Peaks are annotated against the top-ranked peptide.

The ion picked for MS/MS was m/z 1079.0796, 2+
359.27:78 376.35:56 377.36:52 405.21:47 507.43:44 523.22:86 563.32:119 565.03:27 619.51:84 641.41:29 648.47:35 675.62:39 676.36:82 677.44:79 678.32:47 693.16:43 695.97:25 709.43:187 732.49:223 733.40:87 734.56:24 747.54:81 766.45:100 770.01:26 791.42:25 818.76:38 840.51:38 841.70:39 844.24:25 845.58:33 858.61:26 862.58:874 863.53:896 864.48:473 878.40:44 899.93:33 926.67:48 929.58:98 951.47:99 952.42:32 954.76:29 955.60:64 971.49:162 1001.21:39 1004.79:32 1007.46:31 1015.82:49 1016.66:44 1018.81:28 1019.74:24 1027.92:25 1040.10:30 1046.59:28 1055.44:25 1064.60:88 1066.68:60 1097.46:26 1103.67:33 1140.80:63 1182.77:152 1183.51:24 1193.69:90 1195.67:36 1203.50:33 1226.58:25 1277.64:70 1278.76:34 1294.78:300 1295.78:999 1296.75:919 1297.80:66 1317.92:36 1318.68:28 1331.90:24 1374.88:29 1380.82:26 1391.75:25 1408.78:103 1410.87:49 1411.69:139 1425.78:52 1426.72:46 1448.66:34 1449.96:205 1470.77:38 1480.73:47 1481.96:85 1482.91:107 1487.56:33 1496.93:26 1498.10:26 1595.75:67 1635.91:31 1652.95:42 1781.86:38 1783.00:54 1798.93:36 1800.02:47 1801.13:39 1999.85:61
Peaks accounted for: 376.35 y1, 619.51 b3, 732.49 y4, 733.40 y4 iso1, 766.45 b4, 770.01 y11 2+, 845.58 y5-H2O, 862.58 b5-H2O, 863.53 y5, 864.48 y5 iso1, 951.47 b6, 952.42 b6 iso1, 1046.59 b7-H2O, 1064.60 b7, 1193.69 b8, 1294.78 b9, 1391.75 y10, 1408.78 b10-NH3, 1425.78 b10, 1426.72 b10 iso1, 1781.86 b13, 1798.93 y13, 1800.02 y13 iso1
Best candidate: [+229.1629]-EFLFNAIETMPC[+57.0215]VK[+229.1629]
Est. probability: 0.99
Other contenders: n/a
Molecular formula: C93[13C]8H159N19[15N]2O26S2
Error: +1.4 ppm
Matched intensity: 39%
Observed mass: 2156.145 Da

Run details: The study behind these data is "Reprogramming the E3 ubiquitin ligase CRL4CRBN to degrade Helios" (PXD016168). Taxon: Homo sapiens. The sample: run type: fraction series; strain: Jurkat; material: cells; health: T-cell acute lymphoblastic leukemia cell line; time: 4 hours; tmt channels: vehicle (DMSO) x3, ALV1 1 µM, ALV2 1 µM; fraction: 22. Proteins were digested with trypsin. Spectra were acquired by CID fragmentation; the instrument was Orbitrap Fusion Lumos. Low-resolution MS/MS; allow 0.5 m/z on fragment masses.